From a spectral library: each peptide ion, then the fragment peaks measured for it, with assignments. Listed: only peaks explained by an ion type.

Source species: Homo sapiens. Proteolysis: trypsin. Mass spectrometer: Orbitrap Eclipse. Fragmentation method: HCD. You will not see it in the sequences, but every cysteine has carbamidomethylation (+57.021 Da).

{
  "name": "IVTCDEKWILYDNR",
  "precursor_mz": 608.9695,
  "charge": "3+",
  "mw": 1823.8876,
  "mz_values": [136.076,159.092,175.119,185.165,213.160,262.085,289.162,377.112,404.190,506.156,567.252,676.335,680.335,718.314,747.842,756.351,793.417,797.870,806.873,846.399,847.903,856.411,979.498,1107.586,1145.572,1236.637],
  "intensity_values": [17,17,17,91,28,12,66,16,14,13,58,7,100,7,7,24,49,10,100,8,7,26,67,10,9,8],
  "ann": ["Y immonium","W immonium","y1","a2","b2","internal TC","y2","internal TCD","y3","internal TCDE","y4","y10²⁺","y5","b6","y11-NH3²⁺","y11²⁺","y6","y12-H2O²⁺","y12²⁺","b7","y13-NH3²⁺","y13²⁺","y7","y8","b9","y9"]
}
Reliability: 0.99

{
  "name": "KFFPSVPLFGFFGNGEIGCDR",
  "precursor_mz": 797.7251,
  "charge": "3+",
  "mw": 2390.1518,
  "mz_values": [120.080,167.081,175.118,177.101,183.149,185.092,205.097,211.143,266.150,284.160,290.143,319.140,352.167,358.212,402.226,415.236,423.238,450.176,494.296,507.198,554.229,560.815,562.302,620.282,688.379,706.392,749.325,806.346,843.389,888.532,898.517,903.356,916.527,920.387,960.386,977.409,1063.590,1102.599,1107.452,1120.617,1124.477,1267.682,1271.546,1311.540,1328.569,1475.632,1476.639],
  "intensity_values": [91,5,15,5,9,5,8,11,9,6,3,4,5,6,6,9,10,5,4,62,4,5,4,44,10,48,14,41,5,4,6,4,23,22,27,100,9,6,16,39,48,23,8,9,15,7,8],
  "ann": ["F immonium","internal PS-H2O","y1","internal FG-CO","internal PL-CO","internal PS","internal FG","internal PL","internal PSV-H2O","internal PSV","y2","internal FGN","internal FGF","internal PLF","b7²⁺","internal PLFG","b3","y3","internal PSVPL","y4","y10-NH3²⁺","b10²⁺","internal PLFGF","y5","b6-H2O","b6","y6","y7","y15²⁺","a8","b8-H2O","y8-NH3","b8","y8","y9-NH3","y9","b9","b10-H2O","y10-NH3","b10","y10","b11","y11","y12-NH3","y12","y13","y13 13C"]
}
Reliability: 0.99